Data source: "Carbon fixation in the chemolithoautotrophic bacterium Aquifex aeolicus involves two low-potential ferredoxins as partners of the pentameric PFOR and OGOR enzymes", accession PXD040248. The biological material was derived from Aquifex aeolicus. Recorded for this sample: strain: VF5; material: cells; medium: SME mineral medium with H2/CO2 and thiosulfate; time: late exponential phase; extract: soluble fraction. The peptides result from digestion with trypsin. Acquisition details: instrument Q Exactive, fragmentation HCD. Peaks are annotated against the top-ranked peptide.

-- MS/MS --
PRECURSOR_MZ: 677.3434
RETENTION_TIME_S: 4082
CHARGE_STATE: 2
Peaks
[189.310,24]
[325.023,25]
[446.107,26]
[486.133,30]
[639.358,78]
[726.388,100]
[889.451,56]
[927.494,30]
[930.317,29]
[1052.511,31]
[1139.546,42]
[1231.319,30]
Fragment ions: y7 = 639.36, y8 +S = 726.39, y9 +Y = 889.45, y10 +Y = 1052.51, y11 +S = 1139.55
Matches:
1) ITSYYSPGGPGVR, fairly confident
Modified residues: none
Theoretical neutral mass: 1352.6725 Da
From protein: Biotin carboxylase (accC2, O67449)
Organism: Aquifex aeolicus
Order not shown by the fragments: I1-T2, P7-R13